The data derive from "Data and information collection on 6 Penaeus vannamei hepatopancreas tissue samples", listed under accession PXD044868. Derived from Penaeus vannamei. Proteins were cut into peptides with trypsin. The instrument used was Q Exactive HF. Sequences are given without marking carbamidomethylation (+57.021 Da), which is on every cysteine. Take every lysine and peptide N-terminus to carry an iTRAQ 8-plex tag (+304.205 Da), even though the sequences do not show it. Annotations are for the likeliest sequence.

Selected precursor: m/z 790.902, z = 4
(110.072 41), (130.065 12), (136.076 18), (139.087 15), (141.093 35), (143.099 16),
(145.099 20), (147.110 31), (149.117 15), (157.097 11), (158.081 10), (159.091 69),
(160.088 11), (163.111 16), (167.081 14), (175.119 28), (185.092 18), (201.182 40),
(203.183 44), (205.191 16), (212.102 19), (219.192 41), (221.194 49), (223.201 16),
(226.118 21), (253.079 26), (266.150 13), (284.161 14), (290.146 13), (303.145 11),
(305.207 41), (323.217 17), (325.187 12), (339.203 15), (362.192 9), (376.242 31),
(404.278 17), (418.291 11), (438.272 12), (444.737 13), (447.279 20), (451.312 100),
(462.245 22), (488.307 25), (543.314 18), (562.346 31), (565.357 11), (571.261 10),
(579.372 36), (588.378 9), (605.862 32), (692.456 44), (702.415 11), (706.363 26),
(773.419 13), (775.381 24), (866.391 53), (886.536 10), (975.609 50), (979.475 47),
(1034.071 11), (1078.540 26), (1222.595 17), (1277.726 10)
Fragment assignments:
mz,ion
451.312,y1
579.372,y2
692.456,y3
975.609,y6
488.307,y6++
1277.726,y10
447.279,b2
706.363,b5
866.391,b6
979.475,b7
1078.540,b8
1222.595,b10
562.346,y2-NH3
266.150,int. PSV-H2O
284.161,int. PSV
159.091,immonium W
First choice: AASGDCIVSGWGTTSEGGSTPSVLQK (prob. 0.90)
PTMs: only the fixed ones
Intensity explained: 38%
Cleavages seen: 11 of 25
Neutral mass: 3159.579 Da
Termini: one end was not made by the enzyme
Residues whose order the peaks leave open: A1-A2, S3-D5, S9-G10, W11-E16, G17-T20, P21-V23